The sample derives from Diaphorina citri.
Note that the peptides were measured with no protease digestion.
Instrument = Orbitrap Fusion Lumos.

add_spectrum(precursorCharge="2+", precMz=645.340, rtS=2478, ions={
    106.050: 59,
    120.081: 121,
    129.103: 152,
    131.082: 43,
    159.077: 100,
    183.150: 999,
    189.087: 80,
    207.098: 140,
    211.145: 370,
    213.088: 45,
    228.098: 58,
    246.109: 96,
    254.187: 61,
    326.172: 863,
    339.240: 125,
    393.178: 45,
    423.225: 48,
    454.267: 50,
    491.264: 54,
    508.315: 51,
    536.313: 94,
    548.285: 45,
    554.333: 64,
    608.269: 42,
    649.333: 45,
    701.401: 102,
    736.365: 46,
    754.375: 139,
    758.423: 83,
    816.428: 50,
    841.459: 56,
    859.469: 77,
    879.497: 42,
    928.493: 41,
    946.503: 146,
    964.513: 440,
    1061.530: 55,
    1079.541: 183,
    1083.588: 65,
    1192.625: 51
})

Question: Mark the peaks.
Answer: 106.050 y1 +S | 207.098 y2 +T | 754.375 y8 | 964.513 y10 +PL | 1079.541 y11 +D | 1192.625 y12 +L | 211.145 b2 +PL | 326.172 b3 +D | 423.225 b4 +P | 536.313 b5 +L | 879.497 b9 | 1083.588 b11 +FG | 189.087 y2-H2O | 246.109 y3-H2O | 393.178 y4-H2O | 608.269 y7-H2O | 736.365 y8-H2O | 946.503 y10-H2O | 1061.530 y11-H2O | 183.150 a2 | 508.315 a5 | 131.082 GT-CO internal | 159.077 GT internal | 213.088 DP internal | 339.240 PLK internal | 454.267 DPLK internal | 554.333 PLKGGT internal | 120.081 F immonium

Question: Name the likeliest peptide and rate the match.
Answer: PLDPLKGGTFGTS, 99%